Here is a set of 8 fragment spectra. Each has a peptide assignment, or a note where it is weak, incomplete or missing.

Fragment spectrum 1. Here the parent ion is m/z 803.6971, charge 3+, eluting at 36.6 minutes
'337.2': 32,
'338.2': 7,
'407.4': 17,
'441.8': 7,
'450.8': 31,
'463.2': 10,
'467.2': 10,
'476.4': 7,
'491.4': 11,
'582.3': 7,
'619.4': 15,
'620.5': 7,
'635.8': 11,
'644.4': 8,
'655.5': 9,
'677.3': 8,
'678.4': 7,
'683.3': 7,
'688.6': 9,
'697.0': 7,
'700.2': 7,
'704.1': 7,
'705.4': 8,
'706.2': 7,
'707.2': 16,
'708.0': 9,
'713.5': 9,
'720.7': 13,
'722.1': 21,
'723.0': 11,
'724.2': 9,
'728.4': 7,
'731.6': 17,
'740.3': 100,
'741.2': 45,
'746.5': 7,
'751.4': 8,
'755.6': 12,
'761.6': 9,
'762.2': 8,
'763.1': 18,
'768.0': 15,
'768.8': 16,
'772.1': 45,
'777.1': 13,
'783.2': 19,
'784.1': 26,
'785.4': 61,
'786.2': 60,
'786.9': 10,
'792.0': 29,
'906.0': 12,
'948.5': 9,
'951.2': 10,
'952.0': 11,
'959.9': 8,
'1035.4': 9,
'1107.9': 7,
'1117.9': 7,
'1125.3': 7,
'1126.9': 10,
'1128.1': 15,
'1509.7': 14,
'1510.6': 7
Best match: no reliable match

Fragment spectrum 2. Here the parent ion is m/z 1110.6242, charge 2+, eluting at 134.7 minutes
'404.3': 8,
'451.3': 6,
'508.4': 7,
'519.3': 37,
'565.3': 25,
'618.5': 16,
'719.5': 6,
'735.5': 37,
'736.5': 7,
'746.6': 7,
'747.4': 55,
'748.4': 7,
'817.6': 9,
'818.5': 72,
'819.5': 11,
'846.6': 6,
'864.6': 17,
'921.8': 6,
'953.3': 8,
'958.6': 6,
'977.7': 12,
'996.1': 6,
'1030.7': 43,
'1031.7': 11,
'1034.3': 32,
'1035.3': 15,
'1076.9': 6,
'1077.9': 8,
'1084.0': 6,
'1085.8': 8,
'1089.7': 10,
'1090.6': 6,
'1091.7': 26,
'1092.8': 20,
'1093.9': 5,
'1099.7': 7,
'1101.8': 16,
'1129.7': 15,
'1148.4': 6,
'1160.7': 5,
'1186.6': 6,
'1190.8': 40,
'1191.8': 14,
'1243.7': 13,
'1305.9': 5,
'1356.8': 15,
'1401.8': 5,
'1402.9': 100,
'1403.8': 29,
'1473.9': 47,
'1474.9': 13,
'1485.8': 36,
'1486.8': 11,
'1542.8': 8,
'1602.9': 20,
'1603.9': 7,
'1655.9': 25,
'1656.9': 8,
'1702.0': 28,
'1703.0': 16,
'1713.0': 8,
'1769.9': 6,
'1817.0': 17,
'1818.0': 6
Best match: [TMTpro]-VN[Deamidated]VEAPDVNLEGLGGK[TMTpro]
Reliability: almost certain, 99%
Interpreted peaks:
'404.3': 8 <b(1)>,
'451.3': 6 <y(1)>,
'508.4': 7 <y(2)>,
'519.3': 37 <b(2)>,
'565.3': 25 <y(3)>,
'618.5': 16 <b(3)>,
'719.5': 6 <a(4)>,
'735.5': 37 <y(5)>,
'736.5': 7 <y(5) isotope>,
'746.6': 7 <?>,
'747.4': 55 <b(4)>,
'748.4': 7 <b(4) isotope>,
'817.6': 9 <?>,
'818.5': 72 <b(5)>,
'819.5': 11 <b(5) isotope>,
'846.6': 6 <y(6)-H2O>,
'864.6': 17 <y(6)>,
'921.8': 6 <?>,
'953.3': 8 <?>,
'958.6': 6 <?>,
'977.7': 12 <y(7)>,
'996.1': 6 <?>,
'1030.7': 43 <b(7)>,
'1031.7': 11 <b(7) isotope>,
'1034.3': 32 <?>,
'1035.3': 15 <?>,
'1076.9': 6 <?>,
'1077.9': 8 <?>,
'1084.0': 6 <?>,
'1085.8': 8 <?>,
'1089.7': 10 <?>,
'1090.6': 6 <?>,
'1091.7': 26 <y(8)>,
'1092.8': 20 <y(8) isotope>,
'1093.9': 5 <?>,
'1099.7': 7 <?>,
'1101.8': 16 <p-H2O^2>,
'1129.7': 15 <b(8)>,
'1148.4': 6 <?>,
'1160.7': 5 <?>,
'1186.6': 6 <?>,
'1190.8': 40 <y(9)>,
'1191.8': 14 <y(9) isotope>,
'1243.7': 13 <b(9)>,
'1305.9': 5 <y(10)>,
'1356.8': 15 <b(10)>,
'1401.8': 5 <?>,
'1402.9': 100 <y(11)>,
'1403.8': 29 <y(11) isotope>,
'1473.9': 47 <y(12)>,
'1474.9': 13 <y(12) isotope>,
'1485.8': 36 <b(11)>,
'1486.8': 11 <b(11) isotope>,
'1542.8': 8 <b(12)>,
'1602.9': 20 <y(13)>,
'1603.9': 7 <y(13) isotope>,
'1655.9': 25 <b(13)>,
'1656.9': 8 <b(13) isotope>,
'1702.0': 28 <y(14)>,
'1703.0': 16 <y(14) isotope>,
'1713.0': 8 <b(14)>,
'1769.9': 6 <b(15)>,
'1817.0': 17 <y(15)>,
'1818.0': 6 <y(15) isotope>

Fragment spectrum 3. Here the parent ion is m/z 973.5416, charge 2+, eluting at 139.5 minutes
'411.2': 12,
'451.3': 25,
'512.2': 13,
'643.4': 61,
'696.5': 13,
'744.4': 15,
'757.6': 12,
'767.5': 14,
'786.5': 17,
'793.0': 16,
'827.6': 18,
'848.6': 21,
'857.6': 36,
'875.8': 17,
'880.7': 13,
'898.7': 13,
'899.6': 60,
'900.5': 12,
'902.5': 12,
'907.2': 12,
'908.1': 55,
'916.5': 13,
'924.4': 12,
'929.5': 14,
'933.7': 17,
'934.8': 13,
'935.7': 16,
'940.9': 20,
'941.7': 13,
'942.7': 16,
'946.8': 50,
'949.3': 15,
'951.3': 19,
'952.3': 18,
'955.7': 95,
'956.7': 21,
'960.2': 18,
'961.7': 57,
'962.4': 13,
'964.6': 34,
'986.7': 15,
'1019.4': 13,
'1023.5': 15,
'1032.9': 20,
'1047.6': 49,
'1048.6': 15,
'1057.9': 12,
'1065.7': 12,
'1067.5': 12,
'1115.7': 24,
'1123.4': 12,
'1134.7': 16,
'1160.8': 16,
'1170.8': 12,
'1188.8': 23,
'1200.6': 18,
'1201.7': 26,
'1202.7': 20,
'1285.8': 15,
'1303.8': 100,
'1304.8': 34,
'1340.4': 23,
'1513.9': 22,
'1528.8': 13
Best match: [TMTpro]-IDGPVISESTPIAETI
Reliability: almost certain, 99%
Interpreted peaks:
'411.2': 12 <?>,
'451.3': 25 <?>,
'512.2': 13 <?>,
'643.4': 61 <y(6)>,
'696.5': 13 <?>,
'744.4': 15 <y(7)>,
'757.6': 12 <?>,
'767.5': 14 <?>,
'786.5': 17 <b(5)>,
'793.0': 16 <?>,
'827.6': 18 <?>,
'848.6': 21 <?>,
'857.6': 36 <?>,
'875.8': 17 <?>,
'880.7': 13 <?>,
'898.7': 13 <?>,
'899.6': 60 <b(6)>,
'900.5': 12 <b(6) isotope>,
'902.5': 12 <?>,
'907.2': 12 <?>,
'908.1': 55 <?>,
'916.5': 13 <?>,
'924.4': 12 <?>,
'929.5': 14 <?>,
'933.7': 17 <?>,
'934.8': 13 <?>,
'935.7': 16 <?>,
'940.9': 20 <?>,
'941.7': 13 <?>,
'942.7': 16 <?>,
'946.8': 50 <?>,
'949.3': 15 <?>,
'951.3': 19 <?>,
'952.3': 18 <?>,
'955.7': 95 <?>,
'956.7': 21 <?>,
'960.2': 18 <?>,
'961.7': 57 <?>,
'962.4': 13 <?>,
'964.6': 34 <p-H2O^2>,
'986.7': 15 <b(7)>,
'1019.4': 13 <?>,
'1023.5': 15 <?>,
'1032.9': 20 <?>,
'1047.6': 49 <y(10)>,
'1048.6': 15 <y(10) isotope>,
'1057.9': 12 <?>,
'1065.7': 12 <?>,
'1067.5': 12 <?>,
'1115.7': 24 <b(8)>,
'1123.4': 12 <?>,
'1134.7': 16 <?>,
'1160.8': 16 <y(11)>,
'1170.8': 12 <?>,
'1188.8': 23 <?>,
'1200.6': 18 <?>,
'1201.7': 26 <?>,
'1202.7': 20 <?>,
'1285.8': 15 <b(10)-H2O>,
'1303.8': 100 <b(10)>,
'1304.8': 34 <b(10) isotope>,
'1340.4': 23 <?>,
'1513.9': 22 <b(12)>,
'1528.8': 13 <y(15)>

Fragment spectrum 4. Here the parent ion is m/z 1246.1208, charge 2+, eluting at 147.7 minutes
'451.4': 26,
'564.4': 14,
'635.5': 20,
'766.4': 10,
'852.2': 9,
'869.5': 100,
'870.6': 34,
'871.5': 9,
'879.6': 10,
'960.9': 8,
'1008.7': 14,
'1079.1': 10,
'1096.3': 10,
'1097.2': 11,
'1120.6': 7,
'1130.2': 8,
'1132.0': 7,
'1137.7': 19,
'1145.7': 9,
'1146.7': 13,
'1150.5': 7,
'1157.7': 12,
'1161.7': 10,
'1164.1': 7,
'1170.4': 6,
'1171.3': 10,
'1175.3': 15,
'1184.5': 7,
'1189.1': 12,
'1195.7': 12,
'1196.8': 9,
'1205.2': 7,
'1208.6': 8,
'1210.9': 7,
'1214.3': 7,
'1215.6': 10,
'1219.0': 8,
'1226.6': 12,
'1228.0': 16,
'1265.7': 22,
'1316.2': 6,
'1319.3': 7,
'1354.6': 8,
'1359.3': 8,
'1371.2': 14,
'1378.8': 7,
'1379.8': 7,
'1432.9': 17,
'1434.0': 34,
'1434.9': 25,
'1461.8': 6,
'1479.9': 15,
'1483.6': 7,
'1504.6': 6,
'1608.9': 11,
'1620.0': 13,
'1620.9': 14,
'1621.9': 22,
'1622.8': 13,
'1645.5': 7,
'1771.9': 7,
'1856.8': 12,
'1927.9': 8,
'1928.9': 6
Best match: SDLEM[Oxidation]QYETLQEELMALK[TMTpro]
Reliability: almost certain, 99%
Interpreted peaks:
'451.4': 26 <y(1)>,
'564.4': 14 <y(2)>,
'635.5': 20 <y(3)>,
'766.4': 10 <y(4)>,
'852.2': 9 <?>,
'869.5': 100 <?>,
'870.6': 34 <?>,
'871.5': 9 <?>,
'879.6': 10 <y(5)>,
'960.9': 8 <?>,
'1008.7': 14 <y(6)>,
'1079.1': 10 <?>,
'1096.3': 10 <?>,
'1097.2': 11 <?>,
'1120.6': 7 <y(7)-NH3>,
'1130.2': 8 <?>,
'1132.0': 7 <?>,
'1137.7': 19 <y(7)>,
'1145.7': 9 <?>,
'1146.7': 13 <?>,
'1150.5': 7 <?>,
'1157.7': 12 <?>,
'1161.7': 10 <?>,
'1164.1': 7 <?>,
'1170.4': 6 <?>,
'1171.3': 10 <?>,
'1175.3': 15 <?>,
'1184.5': 7 <?>,
'1189.1': 12 <?>,
'1195.7': 12 <?>,
'1196.8': 9 <?>,
'1205.2': 7 <?>,
'1208.6': 8 <b(10)-H2O>,
'1210.9': 7 <?>,
'1214.3': 7 <?>,
'1215.6': 10 <?>,
'1219.0': 8 <?>,
'1226.6': 12 <b(10)>,
'1228.0': 16 <?>,
'1265.7': 22 <y(8)>,
'1316.2': 6 <?>,
'1319.3': 7 <?>,
'1354.6': 8 <b(11)>,
'1359.3': 8 <?>,
'1371.2': 14 <?>,
'1378.8': 7 <y(9)>,
'1379.8': 7 <y(9) isotope>,
'1432.9': 17 <?>,
'1434.0': 34 <?>,
'1434.9': 25 <?>,
'1461.8': 6 <y(10)-H2O>,
'1479.9': 15 <y(10)>,
'1483.6': 7 <b(12)>,
'1504.6': 6 <?>,
'1608.9': 11 <y(11)>,
'1620.0': 13 <?>,
'1620.9': 14 <?>,
'1621.9': 22 <?>,
'1622.8': 13 <?>,
'1645.5': 7 <?>,
'1771.9': 7 <y(12)>,
'1856.8': 12 <b(15)>,
'1927.9': 8 <b(16)>,
'1928.9': 6 <b(16) isotope>

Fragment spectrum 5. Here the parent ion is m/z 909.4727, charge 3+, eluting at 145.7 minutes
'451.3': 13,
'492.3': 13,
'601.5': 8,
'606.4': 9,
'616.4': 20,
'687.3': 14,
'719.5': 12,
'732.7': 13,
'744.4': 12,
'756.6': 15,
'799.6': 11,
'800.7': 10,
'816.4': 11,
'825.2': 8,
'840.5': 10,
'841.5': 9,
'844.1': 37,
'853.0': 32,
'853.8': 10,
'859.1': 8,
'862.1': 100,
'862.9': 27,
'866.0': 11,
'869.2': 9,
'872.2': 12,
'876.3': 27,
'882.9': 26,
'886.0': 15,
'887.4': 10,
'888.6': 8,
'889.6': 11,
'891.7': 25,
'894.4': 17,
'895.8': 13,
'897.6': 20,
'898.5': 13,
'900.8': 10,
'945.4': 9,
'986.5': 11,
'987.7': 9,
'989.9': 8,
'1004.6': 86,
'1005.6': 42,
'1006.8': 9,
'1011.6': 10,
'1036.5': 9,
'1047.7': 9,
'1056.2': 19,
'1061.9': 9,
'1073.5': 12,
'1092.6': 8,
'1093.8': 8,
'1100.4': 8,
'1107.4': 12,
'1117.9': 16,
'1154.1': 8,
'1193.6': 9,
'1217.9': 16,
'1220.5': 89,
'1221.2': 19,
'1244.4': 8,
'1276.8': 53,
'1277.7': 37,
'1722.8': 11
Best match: [TMTpro]-VMAIN[Deamidated]GIPTEDSTFEEASQLLR
Reliability: highly likely, 90%
Interpreted peaks:
'451.3': 13 <?>,
'492.3': 13 <?>,
'601.5': 8 <?>,
'606.4': 9 <b(3)>,
'616.4': 20 <y(5)>,
'687.3': 14 <y(6)>,
'719.5': 12 <b(4)>,
'732.7': 13 <?>,
'744.4': 12 <?>,
'756.6': 15 <?>,
'799.6': 11 <?>,
'800.7': 10 <?>,
'816.4': 11 <y(7)>,
'825.2': 8 <?>,
'840.5': 10 <?>,
'841.5': 9 <?>,
'844.1': 37 <?>,
'853.0': 32 <y(15)-H2O^2>,
'853.8': 10 <?>,
'859.1': 8 <?>,
'862.1': 100 <y(15)^2>,
'862.9': 27 <?>,
'866.0': 11 <?>,
'869.2': 9 <?>,
'872.2': 12 <?>,
'876.3': 27 <?>,
'882.9': 26 <?>,
'886.0': 15 <?>,
'887.4': 10 <?>,
'888.6': 8 <?>,
'889.6': 11 <?>,
'891.7': 25 <b(14)^2 or b(6)>,
'894.4': 17 <?>,
'895.8': 13 <?>,
'897.6': 20 <?>,
'898.5': 13 <?>,
'900.8': 10 <?>,
'945.4': 9 <y(8)>,
'986.5': 11 <b(7)-H2O>,
'987.7': 9 <?>,
'989.9': 8 <?>,
'1004.6': 86 <b(7) or y(18)^2>,
'1005.6': 42 <?>,
'1006.8': 9 <?>,
'1011.6': 10 <b(16)-H2O^2>,
'1036.5': 9 <?>,
'1047.7': 9 <?>,
'1056.2': 19 <b(17)^2>,
'1061.9': 9 <?>,
'1073.5': 12 <?>,
'1092.6': 8 <y(9)>,
'1093.8': 8 <?>,
'1100.4': 8 <?>,
'1107.4': 12 <?>,
'1117.9': 16 <?>,
'1154.1': 8 <?>,
'1193.6': 9 <y(10)>,
'1217.9': 16 <?>,
'1220.5': 89 <b(20)^2>,
'1221.2': 19 <?>,
'1244.4': 8 <?>,
'1276.8': 53 <b(21)^2>,
'1277.7': 37 <?>,
'1722.8': 11 <y(15)>

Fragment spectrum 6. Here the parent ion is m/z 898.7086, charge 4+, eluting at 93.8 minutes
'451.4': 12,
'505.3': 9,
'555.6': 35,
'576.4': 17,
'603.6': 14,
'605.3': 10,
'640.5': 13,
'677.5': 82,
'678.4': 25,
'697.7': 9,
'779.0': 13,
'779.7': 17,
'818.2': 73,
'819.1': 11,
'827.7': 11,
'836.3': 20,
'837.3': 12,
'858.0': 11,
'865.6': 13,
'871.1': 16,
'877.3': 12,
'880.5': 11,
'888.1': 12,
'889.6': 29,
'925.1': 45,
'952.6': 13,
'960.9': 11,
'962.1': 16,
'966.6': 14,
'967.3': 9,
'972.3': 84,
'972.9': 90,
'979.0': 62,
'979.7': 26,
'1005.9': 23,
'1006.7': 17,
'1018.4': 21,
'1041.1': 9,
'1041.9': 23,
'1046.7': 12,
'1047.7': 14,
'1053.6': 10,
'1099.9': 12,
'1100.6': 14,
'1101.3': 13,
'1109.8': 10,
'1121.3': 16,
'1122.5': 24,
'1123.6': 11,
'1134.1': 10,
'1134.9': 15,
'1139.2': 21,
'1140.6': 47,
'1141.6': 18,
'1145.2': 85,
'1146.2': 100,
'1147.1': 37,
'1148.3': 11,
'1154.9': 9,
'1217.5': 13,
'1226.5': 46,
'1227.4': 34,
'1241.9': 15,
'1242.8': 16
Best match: [TMTpro]-EAAC[Carbamidomethyl]ESSTPSWASDHNYNAVK[TMTpro]PEK[TMTpro] selected as M+1
Reliability: about even, 40%
Alternatives: [TMTpro]-EAAC[Carbamidomethyl]ESSTPSWASDHN[Deamidated]YNAVK[TMTpro]PEK[TMTpro], about even, 40%
Interpreted peaks, assuming the first:
'451.4': 12 <y(1)>,
'505.3': 9 <b(2)>,
'555.6': 35 <y(4)^2>,
'576.4': 17 <b(3)>,
'603.6': 14 <?>,
'605.3': 10 <?>,
'640.5': 13 <?>,
'677.5': 82 <y(3)>,
'678.4': 25 <y(3) isotope>,
'697.7': 9 <?>,
'779.0': 13 <?>,
'779.7': 17 <?>,
'818.2': 73 <y(16)^3>,
'819.1': 11 <?>,
'827.7': 11 <?>,
'836.3': 20 <?>,
'837.3': 12 <?>,
'858.0': 11 <?>,
'865.6': 13 <b(5)>,
'871.1': 16 <?>,
'877.3': 12 <?>,
'880.5': 11 <?>,
'888.1': 12 <?>,
'889.6': 29 <?>,
'925.1': 45 <?>,
'952.6': 13 <?>,
'960.9': 11 <b(15)^2>,
'962.1': 16 <?>,
'966.6': 14 <?>,
'967.3': 9 <?>,
'972.3': 84 <b(21)^3>,
'972.9': 90 <?>,
'979.0': 62 <?>,
'979.7': 26 <?>,
'1005.9': 23 <y(12)^2 or y(21)^3>,
'1006.7': 17 <?>,
'1018.4': 21 <?>,
'1041.1': 9 <y(13)^2>,
'1041.9': 23 <?>,
'1046.7': 12 <?>,
'1047.7': 14 <?>,
'1053.6': 10 <?>,
'1099.9': 12 <?>,
'1100.6': 14 <?>,
'1101.3': 13 <?>,
'1109.8': 10 <y(4)>,
'1121.3': 16 <?>,
'1122.5': 24 <b(8)-H2O>,
'1123.6': 11 <b(8)-H2O isotope>,
'1134.1': 10 <y(14)^2>,
'1134.9': 15 <?>,
'1139.2': 21 <?>,
'1140.6': 47 <b(8)>,
'1141.6': 18 <b(8) isotope>,
'1145.2': 85 <?>,
'1146.2': 100 <?>,
'1147.1': 37 <?>,
'1148.3': 11 <?>,
'1154.9': 9 <?>,
'1217.5': 13 <?>,
'1226.5': 46 <y(16)^2>,
'1227.4': 34 <?>,
'1241.9': 15 <b(20)^2>,
'1242.8': 16 <?>

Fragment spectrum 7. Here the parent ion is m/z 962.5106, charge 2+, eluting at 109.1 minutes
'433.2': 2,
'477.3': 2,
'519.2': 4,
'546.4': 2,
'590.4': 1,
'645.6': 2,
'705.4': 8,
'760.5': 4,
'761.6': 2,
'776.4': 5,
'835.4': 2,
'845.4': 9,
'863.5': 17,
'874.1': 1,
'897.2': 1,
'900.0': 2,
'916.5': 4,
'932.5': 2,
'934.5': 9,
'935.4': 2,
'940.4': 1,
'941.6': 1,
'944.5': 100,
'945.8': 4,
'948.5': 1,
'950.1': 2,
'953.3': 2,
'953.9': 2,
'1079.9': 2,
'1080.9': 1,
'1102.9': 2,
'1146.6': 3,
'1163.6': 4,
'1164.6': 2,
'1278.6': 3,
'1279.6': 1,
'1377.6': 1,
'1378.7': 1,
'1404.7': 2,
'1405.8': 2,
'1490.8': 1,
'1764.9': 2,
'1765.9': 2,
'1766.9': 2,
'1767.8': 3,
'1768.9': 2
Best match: [TMTpro]-QIVDQSLSGGDLAC[Carbamidomethyl]R selected as M+1
Reliability: highly likely, 90%
Interpreted peaks:
'433.2': 2 <?>,
'477.3': 2 <?>,
'519.2': 4 <y(4)>,
'546.4': 2 <b(2)>,
'590.4': 1 <?>,
'645.6': 2 <?>,
'705.4': 8 <?>,
'760.5': 4 <b(4)>,
'761.6': 2 <b(4) isotope>,
'776.4': 5 <?>,
'835.4': 2 <?>,
'845.4': 9 <?>,
'863.5': 17 <?>,
'874.1': 1 <?>,
'897.2': 1 <?>,
'900.0': 2 <?>,
'916.5': 4 <?>,
'932.5': 2 <?>,
'934.5': 9 <?>,
'935.4': 2 <?>,
'940.4': 1 <?>,
'941.6': 1 <?>,
'944.5': 100 <?>,
'945.8': 4 <?>,
'948.5': 1 <?>,
'950.1': 2 <?>,
'953.3': 2 <?>,
'953.9': 2 <?>,
'1079.9': 2 <?>,
'1080.9': 1 <?>,
'1102.9': 2 <?>,
'1146.6': 3 <y(11)-NH3>,
'1163.6': 4 <y(11)>,
'1164.6': 2 <y(11) isotope>,
'1278.6': 3 <y(12)>,
'1279.6': 1 <y(12) isotope>,
'1377.6': 1 <?>,
'1378.7': 1 <?>,
'1404.7': 2 <?>,
'1405.8': 2 <?>,
'1490.8': 1 <?>,
'1764.9': 2 <?>,
'1765.9': 2 <?>,
'1766.9': 2 <?>,
'1767.8': 3 <?>,
'1768.9': 2 <?>

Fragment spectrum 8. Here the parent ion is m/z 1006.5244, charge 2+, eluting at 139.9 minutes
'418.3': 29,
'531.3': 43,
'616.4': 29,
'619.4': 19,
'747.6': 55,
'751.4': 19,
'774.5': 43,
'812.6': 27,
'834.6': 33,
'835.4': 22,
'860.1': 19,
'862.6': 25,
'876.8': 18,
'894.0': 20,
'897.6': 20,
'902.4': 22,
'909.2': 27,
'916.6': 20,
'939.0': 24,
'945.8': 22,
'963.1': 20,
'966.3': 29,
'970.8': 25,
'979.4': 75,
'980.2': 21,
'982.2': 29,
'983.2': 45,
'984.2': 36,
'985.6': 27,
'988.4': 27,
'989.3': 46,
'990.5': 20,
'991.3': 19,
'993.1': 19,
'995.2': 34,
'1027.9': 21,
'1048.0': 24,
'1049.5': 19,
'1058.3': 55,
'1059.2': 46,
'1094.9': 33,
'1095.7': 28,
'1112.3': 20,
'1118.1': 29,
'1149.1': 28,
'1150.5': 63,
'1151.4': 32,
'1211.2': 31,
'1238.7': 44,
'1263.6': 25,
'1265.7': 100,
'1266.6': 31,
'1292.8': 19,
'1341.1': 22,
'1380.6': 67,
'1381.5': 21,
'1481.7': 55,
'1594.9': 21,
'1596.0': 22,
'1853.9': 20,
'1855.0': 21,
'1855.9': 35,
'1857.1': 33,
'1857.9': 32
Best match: [TMTpro]-LITN[Deamidated]DTFQPEIMER
Reliability: almost certain, 99%
Interpreted peaks:
'418.3': 29 <b(1)>,
'531.3': 43 <b(2)>,
'616.4': 29 <?>,
'619.4': 19 <?>,
'747.6': 55 <b(4)>,
'751.4': 19 <?>,
'774.5': 43 <y(6)>,
'812.6': 27 <?>,
'834.6': 33 <a(5)>,
'835.4': 22 <?>,
'860.1': 19 <?>,
'862.6': 25 <b(5)>,
'876.8': 18 <?>,
'894.0': 20 <?>,
'897.6': 20 <?>,
'902.4': 22 <y(7)>,
'909.2': 27 <?>,
'916.6': 20 <?>,
'939.0': 24 <?>,
'945.8': 22 <?>,
'963.1': 20 <?>,
'966.3': 29 <?>,
'970.8': 25 <?>,
'979.4': 75 <?>,
'980.2': 21 <?>,
'982.2': 29 <?>,
'983.2': 45 <?>,
'984.2': 36 <?>,
'985.6': 27 <?>,
'988.4': 27 <?>,
'989.3': 46 <?>,
'990.5': 20 <?>,
'991.3': 19 <?>,
'993.1': 19 <?>,
'995.2': 34 <?>,
'1027.9': 21 <?>,
'1048.0': 24 <?>,
'1049.5': 19 <y(8)>,
'1058.3': 55 <?>,
'1059.2': 46 <?>,
'1094.9': 33 <?>,
'1095.7': 28 <?>,
'1112.3': 20 <?>,
'1118.1': 29 <?>,
'1149.1': 28 <?>,
'1150.5': 63 <y(9)>,
'1151.4': 32 <y(9) isotope>,
'1211.2': 31 <?>,
'1238.7': 44 <b(8)>,
'1263.6': 25 <?>,
'1265.7': 100 <y(10)>,
'1266.6': 31 <y(10) isotope>,
'1292.8': 19 <?>,
'1341.1': 22 <?>,
'1380.6': 67 <y(11)>,
'1381.5': 21 <y(11) isotope>,
'1481.7': 55 <y(12)>,
'1594.9': 21 <y(13)>,
'1596.0': 22 <y(13) isotope>,
'1853.9': 20 <?>,
'1855.0': 21 <?>,
'1855.9': 35 <?>,
'1857.1': 33 <?>,
'1857.9': 32 <?>

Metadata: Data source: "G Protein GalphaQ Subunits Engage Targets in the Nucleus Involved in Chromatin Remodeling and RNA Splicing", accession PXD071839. Organism of origin: Homo sapiens. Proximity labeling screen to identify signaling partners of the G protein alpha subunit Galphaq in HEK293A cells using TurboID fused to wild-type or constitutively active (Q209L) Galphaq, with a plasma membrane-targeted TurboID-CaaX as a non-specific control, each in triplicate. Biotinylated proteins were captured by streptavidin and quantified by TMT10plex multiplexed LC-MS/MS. The sample: strain: HEK293A; material: cells; extract: streptavidin pulldown of biotinylated proteins; multiplexed conditions: Galphaq(Q209L)-TurboID, Galphaq(wild type)-TurboID, TurboID-CaaX control. Digestion of the proteins employed trypsin. Spectra were recorded on Orbitrap Fusion using CID fragmentation. Expect fragment mass errors of up to 0.5 m/z.